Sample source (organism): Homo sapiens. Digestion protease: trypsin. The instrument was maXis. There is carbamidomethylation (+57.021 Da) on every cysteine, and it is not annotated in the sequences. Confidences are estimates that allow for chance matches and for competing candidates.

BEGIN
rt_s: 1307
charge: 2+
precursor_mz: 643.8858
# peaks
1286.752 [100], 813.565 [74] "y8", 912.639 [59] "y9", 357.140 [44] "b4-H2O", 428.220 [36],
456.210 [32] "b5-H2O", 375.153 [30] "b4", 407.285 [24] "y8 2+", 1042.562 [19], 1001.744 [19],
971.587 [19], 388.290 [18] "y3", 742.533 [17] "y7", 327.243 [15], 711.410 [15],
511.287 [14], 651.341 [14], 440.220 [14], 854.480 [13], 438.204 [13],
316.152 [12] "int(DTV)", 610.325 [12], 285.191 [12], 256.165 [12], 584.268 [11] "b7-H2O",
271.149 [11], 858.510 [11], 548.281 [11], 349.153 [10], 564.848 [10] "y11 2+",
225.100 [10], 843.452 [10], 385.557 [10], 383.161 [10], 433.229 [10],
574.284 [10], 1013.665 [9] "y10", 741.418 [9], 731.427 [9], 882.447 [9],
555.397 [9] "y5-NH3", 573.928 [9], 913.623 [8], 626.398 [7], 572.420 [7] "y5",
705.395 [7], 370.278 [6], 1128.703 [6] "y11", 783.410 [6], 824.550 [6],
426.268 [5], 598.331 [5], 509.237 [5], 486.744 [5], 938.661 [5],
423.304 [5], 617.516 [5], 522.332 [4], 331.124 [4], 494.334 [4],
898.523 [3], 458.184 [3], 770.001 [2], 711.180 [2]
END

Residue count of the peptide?
Length: 13 residues.

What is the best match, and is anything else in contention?
GTDTVAGLALIKK (99%)

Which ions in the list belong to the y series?
y3, y5, y7, y8, y9, y10 and y11.

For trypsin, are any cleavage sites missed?
missed=1; after K12.

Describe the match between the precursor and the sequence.
Calculation gives m/z 643.8876, hence an error of -2.7 ppm.